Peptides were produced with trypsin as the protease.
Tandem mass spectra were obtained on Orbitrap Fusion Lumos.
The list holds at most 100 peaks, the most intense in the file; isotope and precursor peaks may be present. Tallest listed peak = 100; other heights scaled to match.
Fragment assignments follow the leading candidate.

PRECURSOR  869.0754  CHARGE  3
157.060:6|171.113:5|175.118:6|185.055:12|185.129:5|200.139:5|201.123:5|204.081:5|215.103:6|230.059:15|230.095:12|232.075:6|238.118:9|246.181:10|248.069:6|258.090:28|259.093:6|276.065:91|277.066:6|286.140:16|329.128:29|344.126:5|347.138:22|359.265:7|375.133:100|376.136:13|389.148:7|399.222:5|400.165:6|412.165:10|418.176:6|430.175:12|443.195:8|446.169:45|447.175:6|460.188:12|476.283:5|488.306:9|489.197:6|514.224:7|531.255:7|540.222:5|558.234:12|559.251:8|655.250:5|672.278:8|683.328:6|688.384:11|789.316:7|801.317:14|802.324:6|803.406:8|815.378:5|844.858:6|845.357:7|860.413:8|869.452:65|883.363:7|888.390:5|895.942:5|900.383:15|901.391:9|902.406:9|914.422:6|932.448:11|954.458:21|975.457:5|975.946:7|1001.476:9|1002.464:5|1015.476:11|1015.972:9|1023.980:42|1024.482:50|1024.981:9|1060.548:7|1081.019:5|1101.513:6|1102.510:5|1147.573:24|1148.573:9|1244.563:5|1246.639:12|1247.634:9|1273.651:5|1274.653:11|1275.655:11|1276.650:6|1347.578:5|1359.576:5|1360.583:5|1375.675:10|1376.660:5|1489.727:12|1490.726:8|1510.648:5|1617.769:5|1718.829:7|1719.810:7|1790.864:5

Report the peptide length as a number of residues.
23 residues long.

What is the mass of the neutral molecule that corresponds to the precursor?
A neutral mass of 2604.204 Da follows from (m/z − 1.00728) × 3.

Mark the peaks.
* 171.113 = int(VA)
* 185.129 = int(AL)
* 204.081 = int(C[+57.0215]A-CO)
* 215.103 = int(DV)
* 230.095 = int(PC[+57.0215]-CO)
* 232.075 = int(C[+57.0215]A)
* 246.181 = y2
* 248.069 = a2
* 258.090 = int(PC[+57.0215])
* 259.093 = int(EE)
* 276.065 = b2
* 277.066 = b2 isotope
* 286.140 = int(DVA)
* 329.128 = int(PC[+57.0215]A)
* 347.138 = a3
* 359.265 = y3
* 375.133 = b3
* 376.136 = b3 isotope
* 399.222 = int(DVAL)
* 418.176 = a4
* 430.175 = int(PC[+57.0215]AT)
* 446.169 = b4
* 447.175 = b4 isotope
* 488.306 = y4
* 531.255 = a5
* 558.234 = int(PC[+57.0215]ATQ)
* 559.251 = b5
* 672.278 = int(PC[+57.0215]ATQN)
* 688.384 = y6
* 803.406 = y7
* 932.448 = y8
* 975.457 = y17^2
* 1015.476 = y18-NH3^2
* 1015.972 = y18-NH3^2 isotope
* 1023.980 = y18^2
* 1024.482 = y18^2 isotope
* 1024.981 = y18^2 2nd isotope
* 1060.548 = y9
* 1147.573 = y10
* 1148.573 = y10 isotope
* 1246.639 = y11
* 1247.634 = y11 isotope
* 1359.576 = b12
* 1360.583 = b12 isotope
* 1375.675 = y12
* 1489.727 = y13
* 1490.726 = y13 isotope
* 1617.769 = y14
* 1718.829 = y15

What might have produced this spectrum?
C[+57.0215]DVALPC[+57.0215]ATQNEVSKEDAEELVK
How sure: secure

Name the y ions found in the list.
y2, y3, y4, y6, y7, y8, y9, y10, y11, y12, y13, y14, y15, y17 and y18.

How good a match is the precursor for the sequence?
Theory gives m/z 869.0755; the error is then -0.1 ppm.

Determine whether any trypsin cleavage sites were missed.
Total missed: 1 (after K15).